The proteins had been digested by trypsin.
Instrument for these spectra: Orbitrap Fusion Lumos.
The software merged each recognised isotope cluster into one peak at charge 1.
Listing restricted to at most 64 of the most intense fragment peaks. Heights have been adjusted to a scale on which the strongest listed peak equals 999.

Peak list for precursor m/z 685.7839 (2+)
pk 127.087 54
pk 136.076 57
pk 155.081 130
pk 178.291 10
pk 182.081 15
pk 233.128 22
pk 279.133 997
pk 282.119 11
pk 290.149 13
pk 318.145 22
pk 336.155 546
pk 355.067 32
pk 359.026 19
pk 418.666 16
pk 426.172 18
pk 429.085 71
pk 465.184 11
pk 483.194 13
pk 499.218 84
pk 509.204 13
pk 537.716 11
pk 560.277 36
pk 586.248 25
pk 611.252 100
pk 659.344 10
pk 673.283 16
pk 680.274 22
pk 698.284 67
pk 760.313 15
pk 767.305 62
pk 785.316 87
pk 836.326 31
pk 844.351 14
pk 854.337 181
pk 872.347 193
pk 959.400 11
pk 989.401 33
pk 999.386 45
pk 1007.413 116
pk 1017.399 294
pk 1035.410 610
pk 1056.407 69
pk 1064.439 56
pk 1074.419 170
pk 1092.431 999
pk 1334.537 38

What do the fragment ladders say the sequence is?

Neutral precursor mass: 1369.553 Da, from m/z 685.7839 at charge 2+.

y ions in order from the C-terminus, measured from water plus a proton (19.018):
y1 182.081: +163.063 = Y
y2 279.133: +97.052 = P
y3 336.155: +57.022 = G
y4 499.218: +163.063 = Y
y5 586.248: +87.030 = S
y6 673.283: +87.035 = S
y7 760.313: +87.030 = S
Last y ion to whole peptide (MH+): 610.25 = residues left unassigned

Start at 1.007 (a proton) and follow the b series from the N-terminus:
b? 282.119: +281.112 = residues left unassigned
b? 426.172: +144.053 = possibly G + S (order not shown)
b? 483.194: +57.022 = G
b? 611.252: +128.058 = Q
b? 698.284: +87.032 = S
b? 785.316: +87.032 = S
b? 872.347: +87.031 = S
b? 1035.410: +163.063 = Y
b? 1092.431: +57.021 = G
The last b ion falls 260.12 short of MH+ minus water, which corresponds to possibly L/I + M(+15.99), or P + Y (order not shown)

So far the sequence reads [281.112][144.053]GQSSSYGPY, with masses in place of the unread parts.

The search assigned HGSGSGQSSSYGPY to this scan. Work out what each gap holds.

281.112: HGS, 281.112 by calculation
144.053: GS, 144.053 by calculation
The peptide's calculated mass is 1369.553 Da.

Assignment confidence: 99%
Assignments: int GP-CO (127.09) | immonium Y (136.08) | int GP (155.08) | y1 (182.08) | y2 (279.13) | b3 (282.12) | y3-H2O (318.15) | y3 (336.16) | b5 (426.17) | b6-H2O (465.18) | b6 (483.19) | y4 (499.22) | b11-H2O 2+ (509.20) | b12-H2O 2+ (537.72) | y5 (586.25) | b7 (611.25) | y6 (673.28) | b8-H2O (680.27) | b8 (698.28) | y7 (760.31) | b9-H2O (767.31) | b9 (785.32) | a10 (844.35) | b10-H2O (854.34) | b10 (872.35) | a11 (1007.41) | b11-H2O (1017.40) | b11 (1035.41) | a12 (1064.44) | b12-H2O (1074.42) | b12 (1092.43)